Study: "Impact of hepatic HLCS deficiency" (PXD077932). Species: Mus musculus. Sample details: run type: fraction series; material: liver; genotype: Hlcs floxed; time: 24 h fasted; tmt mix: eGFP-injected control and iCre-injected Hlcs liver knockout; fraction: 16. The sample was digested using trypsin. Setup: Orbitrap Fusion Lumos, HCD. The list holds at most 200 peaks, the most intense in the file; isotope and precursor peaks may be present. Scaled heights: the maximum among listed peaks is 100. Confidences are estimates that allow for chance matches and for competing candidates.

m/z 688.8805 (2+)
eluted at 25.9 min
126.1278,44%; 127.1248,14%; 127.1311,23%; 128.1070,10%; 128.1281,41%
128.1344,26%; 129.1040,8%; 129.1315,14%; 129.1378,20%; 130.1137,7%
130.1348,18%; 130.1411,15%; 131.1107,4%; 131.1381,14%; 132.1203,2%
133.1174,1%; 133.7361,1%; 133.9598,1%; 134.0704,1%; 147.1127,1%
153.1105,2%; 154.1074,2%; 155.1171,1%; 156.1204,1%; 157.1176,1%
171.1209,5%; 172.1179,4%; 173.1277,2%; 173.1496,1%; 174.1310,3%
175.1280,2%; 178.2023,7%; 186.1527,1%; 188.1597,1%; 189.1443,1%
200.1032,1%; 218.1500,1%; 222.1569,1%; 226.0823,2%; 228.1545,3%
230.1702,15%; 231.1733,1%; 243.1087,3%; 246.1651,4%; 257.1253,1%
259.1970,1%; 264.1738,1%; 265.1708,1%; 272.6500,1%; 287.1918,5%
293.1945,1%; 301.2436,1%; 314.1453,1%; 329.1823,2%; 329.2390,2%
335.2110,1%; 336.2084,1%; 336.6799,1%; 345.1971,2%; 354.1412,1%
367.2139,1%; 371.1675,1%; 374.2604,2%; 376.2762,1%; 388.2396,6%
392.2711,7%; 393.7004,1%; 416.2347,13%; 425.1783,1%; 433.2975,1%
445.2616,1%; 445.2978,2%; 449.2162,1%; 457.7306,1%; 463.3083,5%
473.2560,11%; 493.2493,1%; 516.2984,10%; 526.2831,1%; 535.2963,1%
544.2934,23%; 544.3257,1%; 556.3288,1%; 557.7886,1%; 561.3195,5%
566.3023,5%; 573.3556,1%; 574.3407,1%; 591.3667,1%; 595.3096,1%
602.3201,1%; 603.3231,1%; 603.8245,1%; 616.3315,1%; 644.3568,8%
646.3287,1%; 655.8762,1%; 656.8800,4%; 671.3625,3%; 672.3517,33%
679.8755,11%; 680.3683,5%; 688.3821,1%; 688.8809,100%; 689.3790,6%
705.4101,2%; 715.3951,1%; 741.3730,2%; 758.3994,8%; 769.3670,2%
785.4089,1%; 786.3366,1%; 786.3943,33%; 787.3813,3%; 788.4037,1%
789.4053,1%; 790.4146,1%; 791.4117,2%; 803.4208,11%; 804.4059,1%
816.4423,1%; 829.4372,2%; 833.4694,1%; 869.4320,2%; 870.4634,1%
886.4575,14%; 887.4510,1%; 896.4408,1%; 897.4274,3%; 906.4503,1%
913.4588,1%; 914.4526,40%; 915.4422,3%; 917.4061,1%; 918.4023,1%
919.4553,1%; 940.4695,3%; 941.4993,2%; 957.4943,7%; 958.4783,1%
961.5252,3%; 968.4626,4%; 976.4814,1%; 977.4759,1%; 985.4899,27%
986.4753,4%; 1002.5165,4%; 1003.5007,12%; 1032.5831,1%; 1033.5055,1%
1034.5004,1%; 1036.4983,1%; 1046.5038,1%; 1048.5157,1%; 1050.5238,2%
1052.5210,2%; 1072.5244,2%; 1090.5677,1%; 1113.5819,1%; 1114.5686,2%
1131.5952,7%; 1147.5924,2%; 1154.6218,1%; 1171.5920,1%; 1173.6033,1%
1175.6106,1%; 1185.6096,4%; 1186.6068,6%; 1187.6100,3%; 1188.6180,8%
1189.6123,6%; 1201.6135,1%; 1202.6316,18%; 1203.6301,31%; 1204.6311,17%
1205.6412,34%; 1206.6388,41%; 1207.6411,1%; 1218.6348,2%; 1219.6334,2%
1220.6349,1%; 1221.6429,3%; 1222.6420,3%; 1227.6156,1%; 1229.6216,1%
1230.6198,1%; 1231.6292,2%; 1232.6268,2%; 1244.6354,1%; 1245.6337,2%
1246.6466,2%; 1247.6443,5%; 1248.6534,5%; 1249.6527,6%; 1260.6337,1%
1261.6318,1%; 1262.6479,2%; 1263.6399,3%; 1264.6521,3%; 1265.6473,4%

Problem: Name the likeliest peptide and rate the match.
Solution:
- (tmt)-GEGAQNQSK(tmt) [0.99]

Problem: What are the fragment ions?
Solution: 688.8809 is p²⁺ | 126.1278 is reporter ion | 128.1281 is reporter ion | 914.4526 is b7 | 786.3943 is b6 | 672.3517 is b5 | 128.1344 is reporter ion | 127.1311 is reporter ion | 544.2934 is b4 | 129.1378 is reporter ion | 130.1348 is reporter ion | 130.1411 is reporter ion | 230.1702 is cleaved tag | 886.4575 is a7 | 129.1315 is reporter ion | 131.1381 is reporter ion | 127.1248 is reporter ion | 416.2347 is b2 | 473.2560 is b3 | 679.8755 is p-H2O²⁺ | 516.2984 is a4 | 644.3568 is a5 | 758.3994 is a6 | 689.3790 is p²⁺+i | 388.2396 is a2 | 463.3083 is y2 | 680.3683 is p-NH3²⁺ | 287.1918 is b1 | 961.5252 is y7 | 897.4274 is b7-NH3 | 769.3670 is b6-NH3 | 705.4101 is y4 | 445.2978 is y2-H2O | 259.1970 is a1 | 833.4694 is y5 | 371.1675 is int. QNQ | 1090.5677 is y8 | 376.2762 is y1 | 896.4408 is b7-H2O | 526.2831 is b4-H2O | 591.3667 is y3 | 574.3407 is y3-NH3 | 816.4423 is y5-NH3 | 445.2616 is a3 | 231.1733 is cleaved tag+i | 573.3556 is y3-H2O | 314.1453 is int. AQN | 257.1253 is int. GAQ

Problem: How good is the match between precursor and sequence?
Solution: The computed m/z is 688.8803; the error is therefore +0.2 ppm.

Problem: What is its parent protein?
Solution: Ribosome-binding protein 1 (Rrbp1, Q99PL5), residues 321 to 329.